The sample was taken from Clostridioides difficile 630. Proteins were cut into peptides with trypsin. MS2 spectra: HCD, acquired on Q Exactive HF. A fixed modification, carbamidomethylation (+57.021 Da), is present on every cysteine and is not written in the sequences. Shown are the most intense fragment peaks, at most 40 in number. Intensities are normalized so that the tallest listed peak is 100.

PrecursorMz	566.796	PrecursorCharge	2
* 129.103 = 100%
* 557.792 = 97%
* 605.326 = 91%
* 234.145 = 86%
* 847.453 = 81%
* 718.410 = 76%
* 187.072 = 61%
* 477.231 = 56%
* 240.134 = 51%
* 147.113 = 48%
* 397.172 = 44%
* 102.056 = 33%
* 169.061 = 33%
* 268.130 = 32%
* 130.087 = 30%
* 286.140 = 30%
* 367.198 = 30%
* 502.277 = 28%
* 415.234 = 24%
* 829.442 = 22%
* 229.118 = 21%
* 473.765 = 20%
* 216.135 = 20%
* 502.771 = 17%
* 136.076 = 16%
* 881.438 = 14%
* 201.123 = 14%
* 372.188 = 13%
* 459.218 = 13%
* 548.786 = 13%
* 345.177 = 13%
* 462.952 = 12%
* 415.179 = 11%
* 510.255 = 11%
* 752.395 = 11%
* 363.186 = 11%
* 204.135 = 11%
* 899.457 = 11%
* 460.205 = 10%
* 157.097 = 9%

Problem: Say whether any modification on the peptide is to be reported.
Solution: No, there is none to report.

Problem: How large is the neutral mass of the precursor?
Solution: The m/z less the proton mass (1.00728), all multiplied by 2, is 1131.577 Da.

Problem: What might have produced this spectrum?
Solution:
* EGVEIKNESK: confident

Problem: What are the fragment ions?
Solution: a1 (102.056); y1-18 (129.103); y1-17 (130.087); y1 (147.113); int(GV) (157.097); b2-18 (169.061); b2 (187.072); int(VE-28) (201.123); y2-18 (216.135); int(VE) (229.118); y2 (234.145); b3-18 (268.130); b3 (286.140); y3-18 (345.177); y3 (363.186); int(KNE) (372.188); b4-18 (397.172); b4 (415.179); y4-18 (459.218); y4-17 (460.205); y8^2 (473.765); y4 (477.231); y9^2 (502.277); b5-18 (510.255); precursor-18^2 (557.792); y5 (605.326); y6 (718.410); b7-18 (752.395); y7-18 (829.442); y7 (847.453); b8-18 (881.438)

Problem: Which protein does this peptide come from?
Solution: Protein translocase subunit SecA 2 (secA2, Q183M9), residues 340 to 349.

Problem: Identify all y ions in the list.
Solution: y1, y2, y3, y4, y5, y6, y7, y8 and y9.

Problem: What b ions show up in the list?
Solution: b2, b3 and b4.

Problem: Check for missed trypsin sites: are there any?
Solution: The enzyme failed to cut after K6, giving a count of 1.